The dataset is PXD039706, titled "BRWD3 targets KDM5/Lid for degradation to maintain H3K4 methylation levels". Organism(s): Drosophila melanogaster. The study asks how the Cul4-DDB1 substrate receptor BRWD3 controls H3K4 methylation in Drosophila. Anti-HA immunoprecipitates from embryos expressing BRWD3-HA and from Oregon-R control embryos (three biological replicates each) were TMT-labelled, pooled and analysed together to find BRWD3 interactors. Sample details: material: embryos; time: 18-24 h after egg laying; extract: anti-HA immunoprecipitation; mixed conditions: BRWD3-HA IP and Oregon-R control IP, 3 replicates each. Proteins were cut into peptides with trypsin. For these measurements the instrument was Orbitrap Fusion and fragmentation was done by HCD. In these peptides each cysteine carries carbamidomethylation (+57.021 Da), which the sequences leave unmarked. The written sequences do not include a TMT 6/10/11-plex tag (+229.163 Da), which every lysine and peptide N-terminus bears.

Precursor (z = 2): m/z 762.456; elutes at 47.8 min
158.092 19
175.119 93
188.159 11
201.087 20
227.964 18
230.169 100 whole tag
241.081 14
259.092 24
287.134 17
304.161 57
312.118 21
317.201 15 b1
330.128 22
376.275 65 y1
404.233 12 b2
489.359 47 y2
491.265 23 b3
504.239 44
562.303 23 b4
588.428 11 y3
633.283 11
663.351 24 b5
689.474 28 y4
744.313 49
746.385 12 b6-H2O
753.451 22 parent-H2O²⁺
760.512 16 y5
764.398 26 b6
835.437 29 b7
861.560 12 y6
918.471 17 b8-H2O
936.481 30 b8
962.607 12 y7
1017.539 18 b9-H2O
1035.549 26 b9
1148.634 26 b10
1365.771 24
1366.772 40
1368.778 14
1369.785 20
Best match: SSSATTATVLK
Match confidence: 99%
Runners-up: n/a
Molecular formula: C60[13C]8H120N14[15N]2O22 | Monoisotopic mass: 1522.8972 Da | Source protein: Aladin (Aladin, Q9W351) | Position in protein: 167-177 | Species: Drosophila melanogaster | Neutral mass: 1522.897 Da | Order not shown by the fragments: none